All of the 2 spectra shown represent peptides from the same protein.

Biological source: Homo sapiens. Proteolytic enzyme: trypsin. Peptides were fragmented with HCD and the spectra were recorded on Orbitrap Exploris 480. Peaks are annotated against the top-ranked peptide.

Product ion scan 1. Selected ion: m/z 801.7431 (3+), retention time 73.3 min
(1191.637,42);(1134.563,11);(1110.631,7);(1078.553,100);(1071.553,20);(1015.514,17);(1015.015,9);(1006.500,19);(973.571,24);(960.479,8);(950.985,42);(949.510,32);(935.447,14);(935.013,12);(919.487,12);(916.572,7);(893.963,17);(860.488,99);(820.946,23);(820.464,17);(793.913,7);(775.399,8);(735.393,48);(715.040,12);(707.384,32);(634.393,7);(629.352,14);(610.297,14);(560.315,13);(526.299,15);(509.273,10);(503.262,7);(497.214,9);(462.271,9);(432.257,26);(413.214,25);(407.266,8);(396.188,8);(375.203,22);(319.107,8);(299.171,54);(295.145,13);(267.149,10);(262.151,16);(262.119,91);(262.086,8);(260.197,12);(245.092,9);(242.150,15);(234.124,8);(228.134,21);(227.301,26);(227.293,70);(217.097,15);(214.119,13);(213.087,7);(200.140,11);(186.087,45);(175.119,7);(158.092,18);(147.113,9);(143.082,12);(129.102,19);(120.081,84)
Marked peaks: 860.488 -> y7+ | 262.119 -> b2+ | 120.081 -> Imm-F | 735.393 -> y12++ | 950.985 -> y16++ | 973.571 -> y8+ | 375.203 -> b3+ | 1071.553 -> y18++ | 1006.500 -> y17-NH3++ | 129.102 -> y1-H2O+ | 1015.514 -> y17++ 13C | 893.963 -> y15++ | 629.352 -> y10++ | 610.297 -> internal PDFHI | 260.197 -> y2+ | 147.113 -> y1+ | 245.092 -> b2-NH3+ | 497.214 -> internal PDFH | 1015.015 -> y17++ | 234.124 -> a2+ | 407.266 -> y3+ | 319.107 -> internal NM(+15.99)G | 503.262 -> b4+ | 1110.631 -> y9+ | 634.393 -> y5+
Matches: {"FNLQNM(+15.99)GLPDFHIPENLFLK": "almost certain"}

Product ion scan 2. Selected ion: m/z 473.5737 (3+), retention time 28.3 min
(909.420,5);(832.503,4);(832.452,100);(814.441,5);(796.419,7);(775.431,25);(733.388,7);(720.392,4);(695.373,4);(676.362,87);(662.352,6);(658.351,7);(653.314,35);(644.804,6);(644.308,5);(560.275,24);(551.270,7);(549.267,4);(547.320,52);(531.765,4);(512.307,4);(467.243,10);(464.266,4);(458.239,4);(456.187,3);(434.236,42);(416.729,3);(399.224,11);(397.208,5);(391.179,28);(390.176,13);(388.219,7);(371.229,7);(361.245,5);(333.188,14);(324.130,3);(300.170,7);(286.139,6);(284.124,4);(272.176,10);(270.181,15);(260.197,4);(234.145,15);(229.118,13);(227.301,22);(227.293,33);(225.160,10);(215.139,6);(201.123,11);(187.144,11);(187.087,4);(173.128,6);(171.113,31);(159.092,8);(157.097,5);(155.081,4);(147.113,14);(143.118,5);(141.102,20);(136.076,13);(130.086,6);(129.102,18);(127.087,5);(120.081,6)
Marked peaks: 653.314 -> y11++ | 560.275 -> y10++ | 129.102 -> y1-H2O+ | 234.145 -> y2+ | 147.113 -> y1+ | 136.076 -> Imm-Y | 467.243 -> y8++ | 272.176 -> a2+ | 159.092 -> Imm-W | 796.419 -> y7+ | 551.270 -> y10-H2O++ | 300.170 -> b2+ | 130.086 -> y1-NH3+ | 644.804 -> y11-NH3++ | 644.308 -> y11-H2O++ | 397.208 -> y3+ | 909.420 -> b8+ | 695.373 -> y6+ | 531.765 -> y9++ | 458.239 -> y8-H2O++ | 324.130 -> internal GEH
Matches: {"LWGEHTGQLYSK": "almost certain"}

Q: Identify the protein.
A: Apolipoprotein B-100 (APOB, P04114).